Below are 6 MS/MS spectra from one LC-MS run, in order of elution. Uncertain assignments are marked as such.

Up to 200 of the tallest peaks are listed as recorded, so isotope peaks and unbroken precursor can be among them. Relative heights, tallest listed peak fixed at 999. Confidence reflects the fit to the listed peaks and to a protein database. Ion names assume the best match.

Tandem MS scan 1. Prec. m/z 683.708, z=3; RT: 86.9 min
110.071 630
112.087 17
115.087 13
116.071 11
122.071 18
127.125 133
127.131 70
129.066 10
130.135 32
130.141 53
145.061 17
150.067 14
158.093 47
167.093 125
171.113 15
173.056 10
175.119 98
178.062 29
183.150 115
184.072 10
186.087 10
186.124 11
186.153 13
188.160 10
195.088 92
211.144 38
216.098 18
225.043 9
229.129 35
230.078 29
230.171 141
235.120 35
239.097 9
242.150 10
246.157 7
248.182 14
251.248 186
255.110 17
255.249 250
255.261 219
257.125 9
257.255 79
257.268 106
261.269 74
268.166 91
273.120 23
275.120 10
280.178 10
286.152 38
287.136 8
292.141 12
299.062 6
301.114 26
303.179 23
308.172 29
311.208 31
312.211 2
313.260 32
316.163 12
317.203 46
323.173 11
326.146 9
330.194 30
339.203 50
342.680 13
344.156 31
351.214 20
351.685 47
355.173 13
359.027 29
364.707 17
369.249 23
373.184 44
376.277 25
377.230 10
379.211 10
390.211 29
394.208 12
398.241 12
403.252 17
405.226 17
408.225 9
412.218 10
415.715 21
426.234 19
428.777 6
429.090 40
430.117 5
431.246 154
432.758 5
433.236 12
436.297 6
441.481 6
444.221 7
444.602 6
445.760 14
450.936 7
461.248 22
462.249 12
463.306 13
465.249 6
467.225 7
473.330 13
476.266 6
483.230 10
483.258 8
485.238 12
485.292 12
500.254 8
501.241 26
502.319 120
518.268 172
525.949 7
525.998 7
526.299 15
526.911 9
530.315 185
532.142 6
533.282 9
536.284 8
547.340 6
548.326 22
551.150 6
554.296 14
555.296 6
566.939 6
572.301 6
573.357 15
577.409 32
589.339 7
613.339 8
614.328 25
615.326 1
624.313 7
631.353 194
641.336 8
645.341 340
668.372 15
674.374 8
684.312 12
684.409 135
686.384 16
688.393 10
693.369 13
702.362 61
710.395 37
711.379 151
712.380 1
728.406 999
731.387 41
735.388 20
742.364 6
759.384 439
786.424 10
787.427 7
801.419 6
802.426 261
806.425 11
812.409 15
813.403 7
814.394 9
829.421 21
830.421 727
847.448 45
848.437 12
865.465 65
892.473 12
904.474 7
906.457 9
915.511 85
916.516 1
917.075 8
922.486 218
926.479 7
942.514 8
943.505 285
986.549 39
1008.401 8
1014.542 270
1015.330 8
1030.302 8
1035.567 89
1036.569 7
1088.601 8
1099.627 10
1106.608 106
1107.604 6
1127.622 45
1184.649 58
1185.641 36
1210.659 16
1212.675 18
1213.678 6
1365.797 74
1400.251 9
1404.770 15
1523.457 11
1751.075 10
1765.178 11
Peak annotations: 175.119: y1 +R, 246.157: y2 +A, 303.179: y3 +G, 390.211: y4 +S, 461.248: y5 +A, 518.268: y6 +G, 631.353: y7 +L, 728.406: y8 +P, 364.707: y8^2, 865.465: y9 +H, 433.236: y9^2, 922.486: y10 +G, 1035.567: y11 +I, 1106.608: y12 +A, 674.374: y15^2 +GAI, 1404.770: y16 +G, 317.203: b1 +(tmt)-S, 431.246: b2 +N, 530.315: b3 +V, 645.341: b4 +N(deam), 702.362: b5 +G, 759.384: b6 +G, 830.421: b7 +A, 943.505: b8 +I, 1014.542: b9 +A, 1127.622: b10 +I, 1184.649: b11 +G, 158.093: y1-NH3, 229.129: y2-NH3, 286.152: y3-NH3, 373.184: y4-NH3, 444.221: y5-NH3, 500.254: y6-H2O, 501.241: y6-NH3, 613.339: y7-H2O, 614.328: y7-NH3, 710.395: y8-H2O, 711.379: y8-NH3, 847.448: y9-H2O, 848.437: y9-NH3, 904.474: y10-H2O, 1088.601: y12-H2O, 801.419: y18-NH3^2, 742.364: b6-NH3, 812.409: b7-H2O, 813.403: b7-NH3, 926.479: b8-NH3, 786.424: b15-NH3^2, 403.252: a2, 502.319: a3, 731.387: a6, 802.426: a7, 915.511: a8, 986.549: a9, 1099.627: a10, 129.066: GA internal, 145.061: SG internal, 167.093: GH-CO internal, 171.113: IG internal, 173.056: N(deam)G internal, 183.150: PL-CO internal, 186.087: GGA internal, 195.088: GH internal, 211.144: PL internal, 216.098: GAS internal, 230.078: N(deam)GG internal, 235.120: HP internal, 242.150: GAI internal, 268.166: PLG internal, 273.120: GASG internal, 287.136: ASGA internal, 292.141: GHP internal, 301.114: N(deam)GGA internal, 308.172: IGH internal, 339.203: PLGA internal, 369.249: AIAI internal, 379.211: AIGH internal, 405.226: IGHP internal, 426.234: PLGAS internal, 483.258: PLGASG internal, 110.071: imm(H), 112.087: imm(R-NH3), 230.171: cleaved tag, 127.125: reporter ion, 127.131: reporter ion, 130.135: reporter ion, 130.141: reporter ion, 462.249: y5+i, 615.326: y7-NH3+i, 712.380: y8-NH3+i, 916.516: a8+i, 1036.569: y11+i, 1107.604: y12+i
ID: (tmt)-SNVN(deam)GGAIAIGHPLGASGAR, near certain, 99%
Mods: a TMT 6/10/11-plex tag on the N-terminus and deamidation on N4
Share of listed intensity explained: 76%
Measured neutral mass: 2048.102 Da

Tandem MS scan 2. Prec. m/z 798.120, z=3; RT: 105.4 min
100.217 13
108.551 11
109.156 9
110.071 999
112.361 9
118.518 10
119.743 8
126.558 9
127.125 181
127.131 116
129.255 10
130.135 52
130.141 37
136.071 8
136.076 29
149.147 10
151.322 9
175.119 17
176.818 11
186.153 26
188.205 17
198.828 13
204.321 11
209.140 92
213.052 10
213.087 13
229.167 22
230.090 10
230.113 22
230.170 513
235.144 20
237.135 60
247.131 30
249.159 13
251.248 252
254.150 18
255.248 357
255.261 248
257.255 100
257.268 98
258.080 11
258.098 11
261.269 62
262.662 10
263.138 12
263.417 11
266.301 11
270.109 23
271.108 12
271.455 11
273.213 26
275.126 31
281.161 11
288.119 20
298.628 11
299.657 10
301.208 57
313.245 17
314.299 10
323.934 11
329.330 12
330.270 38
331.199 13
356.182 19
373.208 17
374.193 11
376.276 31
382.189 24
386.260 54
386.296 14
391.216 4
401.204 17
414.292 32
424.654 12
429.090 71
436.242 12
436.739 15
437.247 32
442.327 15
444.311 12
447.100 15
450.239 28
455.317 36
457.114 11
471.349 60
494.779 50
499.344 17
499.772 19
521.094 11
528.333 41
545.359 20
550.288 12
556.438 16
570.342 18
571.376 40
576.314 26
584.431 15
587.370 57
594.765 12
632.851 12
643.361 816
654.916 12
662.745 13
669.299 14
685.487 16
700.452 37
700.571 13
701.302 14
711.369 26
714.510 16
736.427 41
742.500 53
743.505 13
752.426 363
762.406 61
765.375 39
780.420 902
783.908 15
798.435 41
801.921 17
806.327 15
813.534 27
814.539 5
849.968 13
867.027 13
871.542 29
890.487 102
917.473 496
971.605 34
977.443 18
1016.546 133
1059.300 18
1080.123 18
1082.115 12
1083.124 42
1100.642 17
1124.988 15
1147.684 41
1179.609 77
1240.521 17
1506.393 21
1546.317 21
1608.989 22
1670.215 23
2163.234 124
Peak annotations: 230.113: y2 +PN, 587.370: y3 +K(tmt), 700.452: y4 +L, 813.534: y5 +L, 971.605: y7 +GT, 1100.642: y8 +E, 301.208: b1 +(tmt)-A, 414.292: b2 +L, 528.333: b3 +N, 643.361: b4 +D, 780.420: b5 +H, 917.473: b6 +H, 1016.546: b7 +V, 1179.609: b8 +Y, 711.369: b10^2 +LE, 2163.234: b15, 1082.115: b15^2, 213.087: y2-NH3, 570.342: y3-NH3, 762.406: b5-H2O, 450.239: b6-H2O^2, 499.772: b7-H2O^2, 273.213: a1, 386.296: a2, 752.426: a5, 209.140: HV-CO internal, 235.144: VY-CO internal, 237.135: HV internal, 247.131: HH-CO internal, 263.138: VY internal, 270.109: EGT-H2O internal, 275.126: HH internal, 288.119: EGT internal, 374.193: HHV internal, 401.204: LEGT internal, 455.317: K(tmt)P internal, 471.349: LK(tmt) internal, 584.431: LLK(tmt) internal, 110.071: imm(H), 136.076: imm(Y), 230.170: cleaved tag, 127.125: reporter ion, 127.131: reporter ion, 130.135: reporter ion, 130.141: reporter ion, 814.539: y5+i
ID: (tmt)-ALNDHHVYLEGTLLK(tmt)PN, near certain, 99%
Mods: a TMT 6/10/11-plex tag on the N-terminus and a TMT 6/10/11-plex tag on K15
Share of listed intensity explained: 67%
Measured neutral mass: 2391.338 Da

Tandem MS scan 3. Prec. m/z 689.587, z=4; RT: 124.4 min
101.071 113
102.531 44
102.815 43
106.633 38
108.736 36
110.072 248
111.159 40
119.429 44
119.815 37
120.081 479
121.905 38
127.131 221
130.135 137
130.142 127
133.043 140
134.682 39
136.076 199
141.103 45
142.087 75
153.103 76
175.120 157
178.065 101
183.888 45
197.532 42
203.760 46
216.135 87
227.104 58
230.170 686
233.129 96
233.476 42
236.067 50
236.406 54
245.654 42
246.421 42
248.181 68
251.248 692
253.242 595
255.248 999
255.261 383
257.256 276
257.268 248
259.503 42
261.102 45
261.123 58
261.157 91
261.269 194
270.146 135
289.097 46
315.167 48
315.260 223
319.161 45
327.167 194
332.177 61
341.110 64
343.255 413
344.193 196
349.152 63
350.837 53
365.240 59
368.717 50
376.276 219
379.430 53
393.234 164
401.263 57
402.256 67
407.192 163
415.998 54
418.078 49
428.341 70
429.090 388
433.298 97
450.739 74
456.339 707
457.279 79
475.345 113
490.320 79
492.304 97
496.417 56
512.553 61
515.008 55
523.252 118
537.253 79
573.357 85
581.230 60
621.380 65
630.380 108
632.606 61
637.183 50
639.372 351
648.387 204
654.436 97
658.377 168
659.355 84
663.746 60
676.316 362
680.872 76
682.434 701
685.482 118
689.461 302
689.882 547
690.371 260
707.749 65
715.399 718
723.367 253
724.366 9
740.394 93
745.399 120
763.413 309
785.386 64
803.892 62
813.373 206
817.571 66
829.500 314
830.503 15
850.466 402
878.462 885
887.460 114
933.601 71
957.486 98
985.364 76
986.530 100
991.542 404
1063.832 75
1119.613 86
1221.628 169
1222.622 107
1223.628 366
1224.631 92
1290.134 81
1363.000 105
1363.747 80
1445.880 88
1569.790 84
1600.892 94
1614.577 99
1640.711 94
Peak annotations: 376.276: y1 +K(tmt), 433.298: y2 +G, 490.320: y3 +G, 648.387: y5 +GT, 763.413: y6 +N(deam), 450.739: y7^2 +H, 343.255: b1 +(tmt)-I, 456.339: b2 +I, 682.434: b4 +PE, 829.500: b5 +F, 573.357: y4-H2O, 630.380: y5-H2O, 745.399: y6-H2O, 315.260: a1, 428.341: a2, 654.436: a4, 101.071: imm(Q), 110.072: imm(H), 120.081: imm(F), 133.043: imm(C(cam)), 230.170: cleaved tag, 127.131: reporter ion, 130.135: reporter ion, 130.142: reporter ion, 830.503: b5+i
ID: (tmt)-IIPEFM(ox)C(cam)QGGDFTNHN(deam)GTGGK(tmt), likely, 80%
Measured neutral mass: 2754.319 Da

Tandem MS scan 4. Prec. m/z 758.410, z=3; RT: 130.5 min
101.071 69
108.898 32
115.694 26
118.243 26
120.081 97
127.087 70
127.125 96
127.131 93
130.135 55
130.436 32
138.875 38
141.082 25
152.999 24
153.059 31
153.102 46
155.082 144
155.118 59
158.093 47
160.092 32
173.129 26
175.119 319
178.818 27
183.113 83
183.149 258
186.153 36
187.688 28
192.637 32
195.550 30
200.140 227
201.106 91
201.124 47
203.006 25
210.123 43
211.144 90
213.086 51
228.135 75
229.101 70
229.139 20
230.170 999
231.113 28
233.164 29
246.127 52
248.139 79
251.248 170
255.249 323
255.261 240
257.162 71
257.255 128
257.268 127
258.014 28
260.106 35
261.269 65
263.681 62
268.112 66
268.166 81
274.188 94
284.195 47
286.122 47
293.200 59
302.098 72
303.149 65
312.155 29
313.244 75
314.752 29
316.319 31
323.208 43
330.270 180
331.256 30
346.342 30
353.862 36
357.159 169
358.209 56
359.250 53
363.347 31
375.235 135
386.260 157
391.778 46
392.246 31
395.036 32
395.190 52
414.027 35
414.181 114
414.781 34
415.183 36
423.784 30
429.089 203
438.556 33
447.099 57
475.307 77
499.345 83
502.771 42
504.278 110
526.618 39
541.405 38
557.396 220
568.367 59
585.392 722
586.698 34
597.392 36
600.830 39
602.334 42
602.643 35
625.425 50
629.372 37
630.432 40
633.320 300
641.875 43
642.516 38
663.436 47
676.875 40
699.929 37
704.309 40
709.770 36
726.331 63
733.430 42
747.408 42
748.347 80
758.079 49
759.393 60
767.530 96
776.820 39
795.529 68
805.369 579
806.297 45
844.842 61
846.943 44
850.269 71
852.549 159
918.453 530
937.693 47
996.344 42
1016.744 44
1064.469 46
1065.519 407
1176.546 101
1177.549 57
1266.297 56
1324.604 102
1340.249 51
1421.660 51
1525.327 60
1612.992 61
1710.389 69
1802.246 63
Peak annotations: 175.119: y1 +R, 274.188: y2 +V, 375.235: y3 +T, 504.278: y4 +E, 633.320: y5 +E, 748.347: y6 +D, 805.369: y7 +G, 918.453: y8 +L, 1065.519: y9 +F, 228.135: b2 +NL, 585.392: b3 +K(tmt), 293.200: b3^2, 795.529: b5 +PL, 852.549: b6 +G, 475.307: b7^2 +P, 158.093: y1-NH3, 257.162: y2-NH3, 358.209: y3-NH3, 1176.546: y10-NH3, 210.123: b2-H2O, 568.367: b3-NH3, 284.195: b3-H2O^2, 200.140: a2, 557.396: a3, 767.530: a5, 127.087: GP-CO internal, 155.082: GP internal, 173.129: TV-CO internal, 183.113: TV-H2O internal, 183.149: PL-CO internal, 201.106: PM-CO internal, 201.124: TV internal, 211.144: PL internal, 229.101: PM internal, 260.106: MQ internal, 268.166: PLG internal, 286.122: GPM internal, 302.098: GDE internal, 357.159: PMQ internal, 414.181: GPMQ internal, 415.183: LGDE internal, 625.425: K(tmt)PLG internal, 101.071: imm(Q), 120.081: imm(F), 230.170: cleaved tag, 127.125: reporter ion, 127.131: reporter ion, 130.135: reporter ion, 229.139: b2+i, 1177.549: y10-NH3+i
ID: NLK(tmt)PLGPMQFLGDEETVR, near certain, 99%
Mods: a TMT 6/10/11-plex tag on K3
Share of listed intensity explained: 59%
Measured neutral mass: 2272.208 Da

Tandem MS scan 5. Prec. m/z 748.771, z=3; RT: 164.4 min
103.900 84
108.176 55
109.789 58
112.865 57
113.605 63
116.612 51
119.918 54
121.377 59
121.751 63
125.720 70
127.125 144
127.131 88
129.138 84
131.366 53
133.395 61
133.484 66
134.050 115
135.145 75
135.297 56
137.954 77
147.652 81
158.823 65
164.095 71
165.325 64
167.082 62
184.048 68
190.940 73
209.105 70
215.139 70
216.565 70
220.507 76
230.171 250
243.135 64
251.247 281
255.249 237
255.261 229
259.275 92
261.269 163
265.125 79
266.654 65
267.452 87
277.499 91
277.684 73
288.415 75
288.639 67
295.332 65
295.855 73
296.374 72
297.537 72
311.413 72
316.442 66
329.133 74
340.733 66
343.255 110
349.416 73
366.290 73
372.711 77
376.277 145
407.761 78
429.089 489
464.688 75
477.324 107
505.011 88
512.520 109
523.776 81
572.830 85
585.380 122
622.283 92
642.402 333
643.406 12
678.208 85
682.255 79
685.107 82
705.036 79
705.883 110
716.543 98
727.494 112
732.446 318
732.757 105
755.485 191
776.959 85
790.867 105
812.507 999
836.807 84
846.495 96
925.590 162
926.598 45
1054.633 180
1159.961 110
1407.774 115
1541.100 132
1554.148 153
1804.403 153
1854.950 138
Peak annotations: 376.277: y1 +K(tmt), 477.324: y2 +T, 732.446: y5 +PSA, 846.495: y6 +N, 343.255: b1 +(tmt)-L, 585.380: b3 +LE, 642.402: b4 +G, 755.485: b5 +I, 812.507: b6 +G, 925.590: b7 +L, 1054.633: b8 +E, 727.494: a5, 230.171: cleaved tag, 127.125: reporter ion, 127.131: reporter ion, 129.138: reporter ion, 643.406: b4+i, 926.598: b7+i
ID: (tmt)-LLEGIGLETLENPSATK(tmt) selected as M+1, near certain, 99%
Mods: a TMT 6/10/11-plex tag on the N-terminus and a TMT 6/10/11-plex tag on K17
Share of listed intensity explained: 33%
Measured neutral mass: 2243.291 Da (M+1 peak)

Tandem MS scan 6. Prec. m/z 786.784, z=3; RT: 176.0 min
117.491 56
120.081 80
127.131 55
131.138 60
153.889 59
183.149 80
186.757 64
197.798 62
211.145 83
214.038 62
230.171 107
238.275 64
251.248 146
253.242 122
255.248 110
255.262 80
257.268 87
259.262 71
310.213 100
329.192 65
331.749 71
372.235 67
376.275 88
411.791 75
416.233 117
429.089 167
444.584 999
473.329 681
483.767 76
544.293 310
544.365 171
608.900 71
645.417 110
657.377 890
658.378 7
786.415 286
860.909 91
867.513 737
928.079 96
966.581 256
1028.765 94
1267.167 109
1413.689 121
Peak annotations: 376.275: y1 +K(tmt), 473.329: y2 +P, 544.365: y3 +A, 645.417: y4 +T, 416.233: b2 +(tmt)-AN(deam), 544.293: b3 +Q, 657.377: b4 +L, 867.513: b6 +PL, 966.581: b7 +V, 183.149: LP-CO internal, 211.145: LP internal, 310.213: PLV internal, 120.081: imm(F), 230.171: cleaved tag, 127.131: reporter ion, 131.138: reporter ion, 658.378: b4+i
ID: (tmt)-AN(deam)QLPLVIEFTEQTAPK(tmt), near certain, 98%
Mods: a TMT 6/10/11-plex tag on the N-terminus, deamidation on N2 and a TMT 6/10/11-plex tag on K17
Share of listed intensity explained: 54%
Measured neutral mass: 2357.330 Da

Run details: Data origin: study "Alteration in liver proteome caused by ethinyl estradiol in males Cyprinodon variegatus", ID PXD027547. The sample was taken from Cyprinodon variegatus. Experimental condition: run type: fraction series; material: liver; sex: male; TMT mix: 5 ethinyl estradiol 100 ng/L pools and 5 solvent control (DMSO) pools; time: 7 days exposure. The peptides result from digestion with trypsin. Spectrometer: LTQ Orbitrap Elite.